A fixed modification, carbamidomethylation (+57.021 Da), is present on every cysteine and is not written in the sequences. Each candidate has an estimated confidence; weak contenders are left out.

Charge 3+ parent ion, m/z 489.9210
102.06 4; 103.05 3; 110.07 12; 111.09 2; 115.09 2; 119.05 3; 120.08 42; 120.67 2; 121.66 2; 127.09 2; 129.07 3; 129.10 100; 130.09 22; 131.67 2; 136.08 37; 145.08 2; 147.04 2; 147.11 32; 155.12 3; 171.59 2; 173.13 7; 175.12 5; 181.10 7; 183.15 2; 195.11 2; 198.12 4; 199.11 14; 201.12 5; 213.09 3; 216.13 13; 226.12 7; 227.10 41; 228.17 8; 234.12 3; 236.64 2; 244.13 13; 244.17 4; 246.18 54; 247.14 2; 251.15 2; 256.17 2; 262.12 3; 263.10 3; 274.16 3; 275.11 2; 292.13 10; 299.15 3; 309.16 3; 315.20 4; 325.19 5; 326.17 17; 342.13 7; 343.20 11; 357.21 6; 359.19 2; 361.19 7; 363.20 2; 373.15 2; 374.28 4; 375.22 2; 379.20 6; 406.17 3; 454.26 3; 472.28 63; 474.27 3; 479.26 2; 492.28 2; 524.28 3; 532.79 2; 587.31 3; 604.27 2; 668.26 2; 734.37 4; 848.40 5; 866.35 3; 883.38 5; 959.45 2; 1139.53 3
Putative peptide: LSKYQNFDPEVK
Estimated probability: 99%
PTMs: none
Chemical formula: C67H102N16O21
Precursor error: +0.4 ppm
Matched intensity: 77%
Bonds covered: 8 of 11
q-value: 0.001
Source protein: Prothrombin (F2, P18292)
Precursor neutral mass: 1466.741 Da
Termini: one end was not made by the enzyme
Order not fixed by the main ion series: L1-S2, Q5-F7
Fragment assignments: 102.06 is imm E, 120.08 is imm F, 129.10 is y1-H2O, 130.09 is y1-NH3, 136.08 is imm Y, 147.11 is y1, 173.13 is a2, 198.12 is internal SK-H2O, 199.11 is internal PE-CO, 201.12 is b2, 213.09 is internal DP, 216.13 is internal SK, 227.10 is internal PE, 228.17 is y2-H2O, 234.12 is internal NF-CO, 236.64 is y4(2+), 246.18 is y2, 262.12 is internal NF, 263.10 is internal FD, 292.13 is internal YQ, 326.17 is internal PEV, 342.13 is internal DPE, 357.21 is y3-H2O, 359.19 is b6-NH3(2+), 361.19 is internal SKY-H2O, 375.22 is y3, 379.20 is internal SKY, 406.17 is internal YQN, 454.26 is y4-H2O, 472.28 is y4, 474.27 is b4-H2O, 492.28 is b4, 587.31 is y5, 959.45 is y8-NH3, 1139.53 is y9

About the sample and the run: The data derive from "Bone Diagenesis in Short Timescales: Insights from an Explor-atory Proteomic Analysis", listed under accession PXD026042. The specimen is from Rattus rattus. Experimental condition: material: limb bone; extract: acid-insoluble guanidine hydrochloride extract. The peptides come from proteins digested with trypsin. Analysis was carried out on Q Exactive HF.